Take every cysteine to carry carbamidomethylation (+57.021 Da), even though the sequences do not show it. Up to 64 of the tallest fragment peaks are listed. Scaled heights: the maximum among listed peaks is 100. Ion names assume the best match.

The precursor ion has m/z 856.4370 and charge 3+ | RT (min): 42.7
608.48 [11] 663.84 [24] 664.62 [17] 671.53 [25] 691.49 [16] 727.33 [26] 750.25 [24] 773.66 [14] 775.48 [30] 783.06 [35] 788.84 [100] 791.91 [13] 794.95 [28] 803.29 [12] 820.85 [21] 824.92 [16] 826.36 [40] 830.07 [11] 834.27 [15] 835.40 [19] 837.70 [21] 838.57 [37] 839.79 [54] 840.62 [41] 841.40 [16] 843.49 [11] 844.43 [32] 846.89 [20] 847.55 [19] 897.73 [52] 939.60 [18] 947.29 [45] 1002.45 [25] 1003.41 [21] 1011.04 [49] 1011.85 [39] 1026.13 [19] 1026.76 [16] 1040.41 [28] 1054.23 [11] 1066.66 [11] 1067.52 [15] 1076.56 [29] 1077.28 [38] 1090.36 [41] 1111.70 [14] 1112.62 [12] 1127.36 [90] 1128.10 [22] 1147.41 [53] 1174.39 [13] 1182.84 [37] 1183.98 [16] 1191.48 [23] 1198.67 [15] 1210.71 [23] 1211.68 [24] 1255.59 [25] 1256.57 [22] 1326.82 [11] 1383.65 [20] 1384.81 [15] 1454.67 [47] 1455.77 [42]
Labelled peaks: y11(2+) at 671.53 | y13(2+) +HA at 775.48 | y14(2+) +E at 839.79 | y15(2+) +D at 897.73 | y16(2+) +V at 947.29 | y17(2+) +Q at 1011.04 | y18(2+) +M at 1076.56 | y19(2+) +T at 1127.36 | y20(2+) +Q(+0.98) at 1191.48 | y20(3+) at 794.95 | y21(2+) +K at 1255.59 | y21(3+) at 837.70 | b18(2+) at 1026.76 | b19(2+) +Q at 1090.36 | b20(2+) +L at 1147.41
Peptide candidates:
#1 GKQ(+0.98)TMQVDEHARPQTTLEQLQK - 30%
#2 GKQTMQVDEHARPQTTLEQLQK via the M+1 peak - 15%
#3 GKQTMQVDEHARPQTTLEQ(+0.98)LQK - 15%
#4 GKQTMQ(+0.98)VDEHARPQTTLEQLQK - 10%
#5 another sequence or form - 30%

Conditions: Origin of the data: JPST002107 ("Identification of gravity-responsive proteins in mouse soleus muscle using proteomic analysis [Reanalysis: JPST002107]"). The sample was sourced from Mus musculus. The enzyme used for digestion was trypsin. Instrument: LTQ Orbitrap Elite, CID. MS2 resolution: low (0.5 m/z tolerance).